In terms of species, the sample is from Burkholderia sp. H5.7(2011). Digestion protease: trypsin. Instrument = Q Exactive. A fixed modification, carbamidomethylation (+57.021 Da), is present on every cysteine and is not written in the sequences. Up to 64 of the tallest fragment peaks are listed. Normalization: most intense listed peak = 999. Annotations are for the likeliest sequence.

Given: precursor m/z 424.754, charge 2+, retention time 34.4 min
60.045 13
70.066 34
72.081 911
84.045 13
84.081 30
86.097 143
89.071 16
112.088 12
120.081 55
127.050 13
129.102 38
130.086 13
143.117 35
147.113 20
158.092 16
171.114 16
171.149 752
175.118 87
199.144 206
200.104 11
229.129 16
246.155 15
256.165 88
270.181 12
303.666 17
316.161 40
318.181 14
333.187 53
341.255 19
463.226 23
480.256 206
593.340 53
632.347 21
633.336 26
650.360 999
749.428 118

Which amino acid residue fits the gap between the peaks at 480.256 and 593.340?
gap=113.084; residue=leucine or isoleucine (L/I); residue mass=113.084

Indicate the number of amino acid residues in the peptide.
Residues: 8.

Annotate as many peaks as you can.
y6	650.360
V immonium	72.081
a2	171.149
b2	199.144
y4	480.256
L/I immonium	86.097
y7	749.428
b3	256.165
y1	175.118
F immonium	120.081
y3	333.187
y5	593.340
y3-NH3	316.161
internal GL-CO	143.117
y6-NH3	633.336
y4-NH3	463.226
y6-H2O	632.347
y1-NH3	158.092
y2-NH3	229.129
internal GL	171.114
y2	246.155
internal GLF	318.181
S immonium	60.045
internal VGL	270.181
R-NH3 immonium	112.088

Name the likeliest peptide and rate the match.
VVGLFSAR (99%)

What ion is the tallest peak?
The signal at m/z 650.360 is annotated y6: the last 6 residues (GLFSAR), charge 1+.

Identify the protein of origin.
Acetolactate synthase small subunit (ilvN, A0AA88Z4H4, Burkholderia cepacia), residues 19 to 26; number of other genes with the same peptide: 4.